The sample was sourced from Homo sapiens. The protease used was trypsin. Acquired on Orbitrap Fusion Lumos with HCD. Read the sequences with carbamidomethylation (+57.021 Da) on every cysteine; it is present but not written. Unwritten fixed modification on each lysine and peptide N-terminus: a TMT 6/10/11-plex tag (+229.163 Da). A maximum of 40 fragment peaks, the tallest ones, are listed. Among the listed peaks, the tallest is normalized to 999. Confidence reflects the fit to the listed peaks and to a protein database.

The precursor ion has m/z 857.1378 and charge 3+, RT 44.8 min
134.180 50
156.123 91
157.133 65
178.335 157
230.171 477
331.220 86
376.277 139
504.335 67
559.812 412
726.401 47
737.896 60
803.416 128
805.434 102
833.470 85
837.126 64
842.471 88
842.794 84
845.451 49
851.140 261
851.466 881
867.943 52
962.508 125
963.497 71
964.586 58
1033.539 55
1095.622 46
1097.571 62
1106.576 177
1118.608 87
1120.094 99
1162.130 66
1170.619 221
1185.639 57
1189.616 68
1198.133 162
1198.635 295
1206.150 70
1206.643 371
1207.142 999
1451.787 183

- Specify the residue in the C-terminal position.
  Lysine (K).

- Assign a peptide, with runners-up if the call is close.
  1. TFKEMLQDRESQNQK, 99%

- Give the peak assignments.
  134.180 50 ?
156.123 91 ?
157.133 65 ?
178.335 157 ?
230.171 477 tag ion
331.220 86 b1+
376.277 139 y1+
504.335 67 y2+
559.812 412 y7++
726.401 47 b8++
737.896 60 y10++
803.416 128 y11++
805.434 102 ?
833.470 85 y5+
837.126 64 ?
842.471 88 ?
842.794 84 ?
845.451 49 ?
851.140 261 p-H2O+++
851.466 881 p-NH3+++
867.943 52 y12++
962.508 125 y6+
963.497 71 ?
964.586 58 b4+
1033.539 55 b13++
1095.622 46 b5+
1097.571 62 b14++
1106.576 177 ?
1118.608 87 y7+
1120.094 99 y14++
1162.130 66 ?
1170.619 221 ?
1185.639 57 ?
1189.616 68 ?
1198.133 162 ?
1198.635 295 ?
1206.150 70 ?
1206.643 371 ?
1207.142 999 ?
1451.787 183 b8+

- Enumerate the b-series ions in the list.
  b1, b4, b5, b8, b13 and b14.